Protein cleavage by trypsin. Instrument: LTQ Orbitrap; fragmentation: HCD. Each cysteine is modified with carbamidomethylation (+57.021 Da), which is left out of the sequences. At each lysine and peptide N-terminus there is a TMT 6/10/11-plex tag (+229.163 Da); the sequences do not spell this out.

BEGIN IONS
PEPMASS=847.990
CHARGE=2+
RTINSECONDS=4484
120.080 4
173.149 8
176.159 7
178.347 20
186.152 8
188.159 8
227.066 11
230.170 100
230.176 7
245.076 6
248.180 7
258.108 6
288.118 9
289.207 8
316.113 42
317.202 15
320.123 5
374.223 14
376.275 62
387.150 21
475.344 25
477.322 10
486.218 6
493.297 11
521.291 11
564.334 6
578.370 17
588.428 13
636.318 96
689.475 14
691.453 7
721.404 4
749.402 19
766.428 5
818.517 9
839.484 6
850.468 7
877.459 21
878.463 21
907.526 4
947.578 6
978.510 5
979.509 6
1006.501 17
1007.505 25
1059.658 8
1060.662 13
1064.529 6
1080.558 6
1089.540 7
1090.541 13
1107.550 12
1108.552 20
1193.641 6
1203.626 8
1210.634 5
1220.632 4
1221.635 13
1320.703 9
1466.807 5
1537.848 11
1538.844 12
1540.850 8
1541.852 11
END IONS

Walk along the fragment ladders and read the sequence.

From precursor m/z 847.990 and charge 2+, the neutral mass comes to 1693.965 Da.

y ions in order from the C-terminus, measured from water plus a proton (19.018):
y1 376.275: +357.257 = K(+229.16)
y2 475.344: +99.069 = V
y3 588.428: +113.084 = L/I
y4 689.475: +101.047 = T
y5 818.517: +129.042 = E
y7 1059.658: +241.141 = a gap that fits L/I + Q (order open)
Step from the final y ion to the whole peptide (MH+): 635.31 = an open gap

b series, reading in from the N-terminus, initial value a proton (1.007):
b1 317.202: +316.195 = S with the terminal +229.16
b2 374.223: +57.021 = G
b3 521.291: +147.068 = F
b4 636.318: +115.027 = D
b5 749.402: +113.084 = L/I
b6 877.459: +128.057 = Q
b7 1006.501: +129.042 = E
b8 1107.550: +101.049 = T
b9 1220.632: +113.082 = L/I
Subtracting water and the last b ion from MH+: 456.33 = a gap that fits K(+229.16) + V (order open)

The peptide matched here is SGFDLQETLVK; its mass is calculated as 1693.966 Da. The masses do not tell L from I, so that choice is not read from the ladders.

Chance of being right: 99%
Fragment annotation: [(120.080, "F immonium"), (230.170, "cleaved tag"), (258.108, "int QE"), (289.207, "a1"), (317.202, "b1"), (320.123, "int GFD"), (374.223, "b2"), (376.275, "y1"), (475.344, "y2"), (486.218, "int DLQE"), (493.297, "a3"), (521.291, "b3"), (588.428, "y3"), (636.318, "b4"), (689.475, "y4"), (721.404, "a5"), (749.402, "b5"), (818.517, "y5"), (839.484, "prec-NH3^2"), (877.459, "b6"), (878.463, "b6 M+1"), (978.510, "a7"), (979.509, "a7 M+1"), (1006.501, "b7"), (1059.658, "y7"), (1089.540, "b8-H2O"), (1107.550, "b8"), (1220.632, "b9")]